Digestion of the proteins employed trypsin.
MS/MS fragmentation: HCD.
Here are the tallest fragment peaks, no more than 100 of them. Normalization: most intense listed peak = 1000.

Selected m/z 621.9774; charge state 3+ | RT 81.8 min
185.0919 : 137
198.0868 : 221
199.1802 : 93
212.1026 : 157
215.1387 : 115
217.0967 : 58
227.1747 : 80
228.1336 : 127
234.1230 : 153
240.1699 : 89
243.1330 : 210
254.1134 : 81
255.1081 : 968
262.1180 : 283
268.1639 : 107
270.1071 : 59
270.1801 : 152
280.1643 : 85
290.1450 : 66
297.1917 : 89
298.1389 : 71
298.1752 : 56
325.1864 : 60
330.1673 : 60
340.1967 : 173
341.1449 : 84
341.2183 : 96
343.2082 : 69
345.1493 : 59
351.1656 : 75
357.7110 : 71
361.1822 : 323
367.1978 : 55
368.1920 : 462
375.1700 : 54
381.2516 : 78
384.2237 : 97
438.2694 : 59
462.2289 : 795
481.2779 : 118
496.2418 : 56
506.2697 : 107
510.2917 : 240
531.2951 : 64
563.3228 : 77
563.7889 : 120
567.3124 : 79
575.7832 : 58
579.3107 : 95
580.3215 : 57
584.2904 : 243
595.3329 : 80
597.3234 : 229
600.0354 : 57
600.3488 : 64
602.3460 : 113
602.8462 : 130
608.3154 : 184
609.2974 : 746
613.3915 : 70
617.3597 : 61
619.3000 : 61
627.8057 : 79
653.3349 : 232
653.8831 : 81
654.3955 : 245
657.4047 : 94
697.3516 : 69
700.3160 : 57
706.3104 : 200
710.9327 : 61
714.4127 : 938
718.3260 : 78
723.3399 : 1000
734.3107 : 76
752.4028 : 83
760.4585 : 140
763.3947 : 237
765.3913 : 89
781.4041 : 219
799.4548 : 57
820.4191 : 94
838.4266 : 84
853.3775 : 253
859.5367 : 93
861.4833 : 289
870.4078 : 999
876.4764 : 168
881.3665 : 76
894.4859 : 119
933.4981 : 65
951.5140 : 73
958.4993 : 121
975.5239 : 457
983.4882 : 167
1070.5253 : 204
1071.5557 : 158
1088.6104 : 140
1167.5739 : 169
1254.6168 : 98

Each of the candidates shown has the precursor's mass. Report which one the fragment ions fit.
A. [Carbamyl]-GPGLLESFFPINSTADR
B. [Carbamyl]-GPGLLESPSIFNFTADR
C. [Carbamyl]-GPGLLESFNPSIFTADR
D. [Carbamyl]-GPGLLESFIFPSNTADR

B

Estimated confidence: confident, 99%
Fragment annotation: internal-SP = 185.0919 | b2 = 198.0868 | internal-LL-CO = 199.1802 | internal-LE-CO = 215.1387 | internal-LL = 227.1747 | internal-FN-CO = 234.1230 | internal-LE = 243.1330 | b3 = 255.1081 | internal-FN = 262.1180 | internal-PGL = 268.1639 | internal-PSI-H2O = 280.1643 | y2 = 290.1450 | internal-PSI = 298.1752 | internal-LES = 330.1673 | a4 = 340.1967 | y3 = 361.1822 | b4 = 368.1920 | internal-PGLL = 381.2516 | y4 = 462.2289 | b5 = 481.2779 | internal-PGLLE = 510.2917 | y10-NH3^2+ = 575.7832 | y10^2+ = 584.2904 | internal-PGLLES = 597.3234 | y5 = 609.2974 | y11-NH3^2+ = 619.3000 | y11^2+ = 627.8057 | b7 = 697.3516 | y6-NH3 = 706.3104 | y6 = 723.3399 | y7-NH3 = 853.3775 | y7 = 870.4078 | y8 = 983.4882 | y9 = 1070.5253 | y10 = 1167.5739 | y11 = 1254.6168